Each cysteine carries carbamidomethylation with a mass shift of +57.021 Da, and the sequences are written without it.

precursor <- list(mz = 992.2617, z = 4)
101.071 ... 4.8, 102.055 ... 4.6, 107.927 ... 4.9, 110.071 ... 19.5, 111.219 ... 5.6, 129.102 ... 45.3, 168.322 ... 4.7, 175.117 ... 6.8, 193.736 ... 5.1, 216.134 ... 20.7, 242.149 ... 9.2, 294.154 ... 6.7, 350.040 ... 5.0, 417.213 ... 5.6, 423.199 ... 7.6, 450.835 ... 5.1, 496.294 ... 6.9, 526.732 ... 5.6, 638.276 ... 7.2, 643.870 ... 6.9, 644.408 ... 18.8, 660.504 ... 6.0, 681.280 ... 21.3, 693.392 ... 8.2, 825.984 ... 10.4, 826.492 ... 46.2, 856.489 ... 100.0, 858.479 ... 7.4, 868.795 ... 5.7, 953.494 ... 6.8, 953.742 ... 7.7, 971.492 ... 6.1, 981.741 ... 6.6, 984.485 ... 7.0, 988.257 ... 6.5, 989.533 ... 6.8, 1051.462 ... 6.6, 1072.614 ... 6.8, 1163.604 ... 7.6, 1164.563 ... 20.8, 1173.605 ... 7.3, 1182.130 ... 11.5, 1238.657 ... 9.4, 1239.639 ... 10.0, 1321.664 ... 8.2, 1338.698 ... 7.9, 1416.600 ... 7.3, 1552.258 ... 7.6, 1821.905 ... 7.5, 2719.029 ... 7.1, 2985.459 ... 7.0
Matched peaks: 175.12 = y1, 644.41 = y6, 856.49 = y8, 294.15 = b2, 423.20 = b3, 681.28 = b5, 1051.46 = b8, 1164.56 = b9, 129.10 = a1, 216.13 = internal-SK, 242.15 = internal-IQ, 101.07 = imm. Q, 102.06 = imm. E, 110.07 = imm. H
Proposed peptides:
- (+43.01)-LHEEEIQELQAQIQEQHVQIDVDVSKPDLTAALR (confidence 35%)

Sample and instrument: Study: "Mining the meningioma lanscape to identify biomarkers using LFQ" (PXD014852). The sample derives from Homo sapiens. The sample: material: brain tumor tissue; clinical group: meningioma. Enzyme used for proteolysis: trypsin. Spectra were recorded on Q Exactive using HCD fragmentation.